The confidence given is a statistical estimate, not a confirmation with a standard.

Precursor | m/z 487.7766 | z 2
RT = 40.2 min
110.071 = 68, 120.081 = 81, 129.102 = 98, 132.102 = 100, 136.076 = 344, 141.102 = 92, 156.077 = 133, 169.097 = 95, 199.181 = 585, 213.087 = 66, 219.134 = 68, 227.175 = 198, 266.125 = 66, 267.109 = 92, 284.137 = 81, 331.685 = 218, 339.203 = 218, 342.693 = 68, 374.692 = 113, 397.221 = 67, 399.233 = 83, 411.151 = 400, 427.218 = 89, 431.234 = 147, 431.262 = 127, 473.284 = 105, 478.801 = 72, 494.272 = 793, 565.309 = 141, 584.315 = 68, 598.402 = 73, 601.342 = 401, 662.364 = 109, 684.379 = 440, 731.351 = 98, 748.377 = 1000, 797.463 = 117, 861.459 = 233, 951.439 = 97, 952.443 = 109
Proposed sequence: LLM(+15.99)QRQGL (99%)
Mass error: +0.8 ppm; Share of listed intensity explained: 50%; Backbone bonds with an ion: 5 of 7; Organism: Homo sapiens; Neutral mass: 973.539 Da
Fragment matches:
132.102 → y1
199.181 → a2
227.175 → b2
342.693 → y6-CH4SO^2
374.692 → y6^2
399.233 → y7-CH4SO^2
431.234 → y7^2
473.284 → y4
584.315 → y5-NH3
601.342 → y5
684.379 → y6-CH4SO
731.351 → y6-NH3
748.377 → y6
797.463 → y7-CH4SO
861.459 → y7

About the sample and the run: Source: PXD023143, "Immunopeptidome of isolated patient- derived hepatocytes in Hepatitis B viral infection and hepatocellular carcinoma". The sample analysed here came from Homo sapiens. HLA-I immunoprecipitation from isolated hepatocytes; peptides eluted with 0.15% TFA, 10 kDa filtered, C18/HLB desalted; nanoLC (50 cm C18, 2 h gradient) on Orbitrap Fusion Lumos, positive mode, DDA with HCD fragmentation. Conditions of this sample: extract: HLA-I bound peptides (immunoprecipitation). Data were acquired on peptides that had not been treated with a protease. Instrument used: Orbitrap Fusion Lumos. Fragmentation used: HCD.